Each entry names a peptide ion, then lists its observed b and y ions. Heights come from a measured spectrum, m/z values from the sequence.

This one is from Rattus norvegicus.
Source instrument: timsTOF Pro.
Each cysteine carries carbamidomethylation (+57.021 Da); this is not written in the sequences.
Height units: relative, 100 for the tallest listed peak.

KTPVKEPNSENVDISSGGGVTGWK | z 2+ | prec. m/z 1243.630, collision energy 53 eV
[491.26, 100] = y4
[554.37, 70] = b5
[683.41, 85] = b6
[848.43, 26] = y9
[1048.54, 66] = y11
[1110.58, 58] = b10
[1163.57, 28] = y12

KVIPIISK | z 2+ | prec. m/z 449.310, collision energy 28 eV
[234.14, 53] = y2
[341.25, 46] = b3
[347.23, 70] = y3
[460.31, 12] = y4
[551.39, 67] = b5
[557.37, 57] = y5
[664.48, 31] = b6
[670.45, 30] = y6
[751.51, 21] = b7
[769.52, 100] = y7

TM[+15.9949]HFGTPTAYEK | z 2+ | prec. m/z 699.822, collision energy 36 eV
[386.15, 98] = b3
[533.22, 60] = b4
[691.29, 11] = b6
[708.36, 100] = y6
[866.43, 63] = y8
[960.42, 39] = b9
[1013.49, 39] = y9
[1123.49, 49] = b10
[1252.53, 10] = b11

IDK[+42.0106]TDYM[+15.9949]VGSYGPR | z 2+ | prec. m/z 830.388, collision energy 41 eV
[272.17, 15] = y2
[329.19, 22] = y3
[399.22, 64] = b3
[492.26, 11] = y4
[500.27, 37] = b4
[579.29, 19] = y5
[615.30, 20] = b5
[636.31, 100] = y6
[735.38, 26] = y7
[778.36, 17] = b6
[882.41, 31] = y8
[925.40, 17] = b7
[1024.47, 18] = b8
[1045.48, 21] = y9
[1081.49, 14] = b9
[1160.50, 12] = y10
[1261.55, 17] = y11
[1431.66, 4] = y12
[1546.68, 4] = y13

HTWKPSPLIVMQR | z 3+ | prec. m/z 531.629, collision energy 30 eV
[425.19, 33] = b3
[428.76, 36] = y7²⁺
[434.22, 23] = y3
[520.80, 22] = y9²⁺
[530.80, 32] = b9²⁺
[533.29, 100] = y4
[553.29, 42] = b4
[646.37, 73] = y5
[650.34, 27] = b5
[728.41, 40] = y12²⁺
[737.37, 40] = b6
[759.45, 34] = y6
[856.51, 23] = y7
[943.54, 4] = y8
[947.51, 30] = b8
[1040.59, 39] = y9